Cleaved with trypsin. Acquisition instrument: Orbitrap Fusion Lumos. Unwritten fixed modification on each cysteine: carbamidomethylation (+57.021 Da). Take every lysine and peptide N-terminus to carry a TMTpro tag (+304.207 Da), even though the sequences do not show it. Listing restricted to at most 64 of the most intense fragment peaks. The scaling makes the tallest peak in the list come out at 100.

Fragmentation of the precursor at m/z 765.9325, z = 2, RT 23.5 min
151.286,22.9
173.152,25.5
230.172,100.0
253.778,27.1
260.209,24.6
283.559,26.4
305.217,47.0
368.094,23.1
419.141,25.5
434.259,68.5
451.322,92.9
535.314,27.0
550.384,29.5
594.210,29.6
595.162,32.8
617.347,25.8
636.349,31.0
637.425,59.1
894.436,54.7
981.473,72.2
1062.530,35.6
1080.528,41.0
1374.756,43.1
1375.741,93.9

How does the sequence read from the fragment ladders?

Precursor: m/z 765.9325; charge: 2+; neutral mass: 1529.850 Da.

y ions read from the C-terminal end; the starting point is water plus a proton (19.018):
y1 451.322: +432.304 = K(+304.21)
y2 550.384: +99.062 = V
y3 637.425: +87.041 = S
Delta mass, final y ion to intact peptide (MH+): 893.43 = a gap, not read here

The b ions, taken from the N-terminus, build up from a proton (1.007):
b1 434.259: +433.252 = E with the terminal +304.21
b2 535.314: +101.055 = T
b3 636.349: +101.035 = T
b5 894.436: +258.087 = perhaps E + E
b6 981.473: +87.037 = S
b7 1080.528: +99.055 = V
Delta mass, final b ion to full peptide (MH+ minus water): 432.32 = K(+304.21)

Combined: ETT(258.087 Da)SVK. These steps give only the mass of each gap.

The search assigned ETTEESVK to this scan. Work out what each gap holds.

- EE: calculated 258.085, observed 258.087
The peptide's calculated mass is 1529.843 Da.

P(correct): 0.99
Assigned peaks: y1+ 451.322; b6+ 981.473; b1+ 434.259; y3+ 637.425; b5+ 894.436; whole tag 305.217; b7+ 1080.528; b7-H2O+ 1062.530; b3+ 636.349; y2+ 550.384; b2+ 535.314